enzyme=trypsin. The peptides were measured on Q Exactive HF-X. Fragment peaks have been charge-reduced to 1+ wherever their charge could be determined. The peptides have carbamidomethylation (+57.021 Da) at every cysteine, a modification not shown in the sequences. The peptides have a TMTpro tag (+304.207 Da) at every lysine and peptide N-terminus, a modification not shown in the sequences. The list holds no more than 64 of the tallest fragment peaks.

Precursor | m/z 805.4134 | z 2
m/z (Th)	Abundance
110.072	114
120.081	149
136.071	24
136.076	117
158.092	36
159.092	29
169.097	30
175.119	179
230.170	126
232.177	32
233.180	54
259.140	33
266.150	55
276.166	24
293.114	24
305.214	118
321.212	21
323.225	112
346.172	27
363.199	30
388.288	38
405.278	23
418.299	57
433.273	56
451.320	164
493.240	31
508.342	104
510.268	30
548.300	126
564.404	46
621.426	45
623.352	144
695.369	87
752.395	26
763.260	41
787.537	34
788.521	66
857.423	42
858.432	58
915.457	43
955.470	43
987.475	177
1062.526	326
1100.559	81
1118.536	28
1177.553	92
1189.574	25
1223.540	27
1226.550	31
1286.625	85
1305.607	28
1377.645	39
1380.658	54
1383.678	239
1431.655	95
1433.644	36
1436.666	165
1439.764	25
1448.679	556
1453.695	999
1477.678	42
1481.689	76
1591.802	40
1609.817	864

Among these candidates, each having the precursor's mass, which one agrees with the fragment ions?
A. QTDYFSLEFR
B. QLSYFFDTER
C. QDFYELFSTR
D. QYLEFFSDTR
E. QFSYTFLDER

Chosen: C (QDFYELFSTR).

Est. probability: 0.99
Peak identities: 120.081 -> immonium F | 136.076 -> immonium Y | 158.092 -> y1-NH3+ | 175.119 -> y1+ | 259.140 -> y2-NH3+ | 276.166 -> y2+ | 305.214 -> intact tag | 346.172 -> y3-NH3+ | 363.199 -> y3+ | 405.278 -> a1+ | 433.273 -> b1+ | 493.240 -> y4-NH3+ | 510.268 -> y4+ | 548.300 -> b2+ | 623.352 -> y5+ | 695.369 -> b3+ | 752.395 -> y6+ | 858.432 -> b4+ | 915.457 -> y7+ | 987.475 -> b5+ | 1062.526 -> y8+ | 1100.559 -> b6+ | 1177.553 -> y9+ | 1609.817 -> parent+